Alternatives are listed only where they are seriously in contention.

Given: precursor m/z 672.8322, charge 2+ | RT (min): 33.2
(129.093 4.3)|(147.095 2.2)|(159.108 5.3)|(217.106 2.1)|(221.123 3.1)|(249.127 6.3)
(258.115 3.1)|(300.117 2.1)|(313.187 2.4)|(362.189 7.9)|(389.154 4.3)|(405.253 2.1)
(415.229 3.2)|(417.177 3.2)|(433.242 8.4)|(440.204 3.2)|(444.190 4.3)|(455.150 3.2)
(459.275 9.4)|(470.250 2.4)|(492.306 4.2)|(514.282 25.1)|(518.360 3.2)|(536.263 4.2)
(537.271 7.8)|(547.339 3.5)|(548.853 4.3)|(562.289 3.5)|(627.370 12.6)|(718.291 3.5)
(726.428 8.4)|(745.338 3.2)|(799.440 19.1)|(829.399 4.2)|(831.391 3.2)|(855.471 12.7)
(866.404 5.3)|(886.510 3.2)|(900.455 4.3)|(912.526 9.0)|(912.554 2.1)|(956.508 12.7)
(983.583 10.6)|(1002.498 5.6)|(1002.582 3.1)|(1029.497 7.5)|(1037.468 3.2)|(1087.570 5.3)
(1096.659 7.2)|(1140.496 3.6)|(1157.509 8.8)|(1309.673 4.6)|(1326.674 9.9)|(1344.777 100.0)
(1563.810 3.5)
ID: AGEMTEVLPNQR 0.90
Chemical formula: C55H93N17O20S
Monoisotopic mass: 1343.6503 Da
Mass error: -0.4 ppm
Explained intensity: 18%
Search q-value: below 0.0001
From protein: SEC14-like protein 2 (Sec14l2, Q99J08)
Organism: Mus musculus
Precursor neutral mass: 1343.650 Da
Assigned peaks:
(129.093 4.3) = ?|(147.095 2.2) = ?|(159.108 5.3) = ?|(217.106 2.1) = ?|(221.123 3.1) = ?|(249.127 6.3) = ?
(258.115 3.1) = ?|(300.117 2.1) = ?|(313.187 2.4) = ?|(362.189 7.9) = ?|(389.154 4.3) = b4+|(405.253 2.1) = ?
(415.229 3.2) = ?|(417.177 3.2) = ?|(433.242 8.4) = ?|(440.204 3.2) = ?|(444.190 4.3) = ?|(455.150 3.2) = ?
(459.275 9.4) = ?|(470.250 2.4) = y8-NH3++|(492.306 4.2) = ?|(514.282 25.1) = y4+|(518.360 3.2) = ?|(536.263 4.2) = ?
(537.271 7.8) = ?|(547.339 3.5) = ?|(548.853 4.3) = ?|(562.289 3.5) = ?|(627.370 12.6) = ?|(718.291 3.5) = ?
(726.428 8.4) = y6+|(745.338 3.2) = ?|(799.440 19.1) = ?|(829.399 4.2) = ?|(831.391 3.2) = b8+|(855.471 12.7) = y7+
(866.404 5.3) = ?|(886.510 3.2) = ?|(900.455 4.3) = ?|(912.526 9.0) = ?|(912.554 2.1) = ?|(956.508 12.7) = y8+
(983.583 10.6) = ?|(1002.498 5.6) = ?|(1002.582 3.1) = ?|(1029.497 7.5) = ?|(1037.468 3.2) = ?|(1087.570 5.3) = y9+
(1096.659 7.2) = ?|(1140.496 3.6) = ?|(1157.509 8.8) = ?|(1309.673 4.6) = ?|(1326.674 9.9) = ?|(1344.777 100.0) = ?
(1563.810 3.5) = ?

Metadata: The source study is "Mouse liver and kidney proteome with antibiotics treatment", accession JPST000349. Biological source: Mus musculus. The proteins underwent trypsin digestion. Instrument of acquisition: TripleTOF 5600.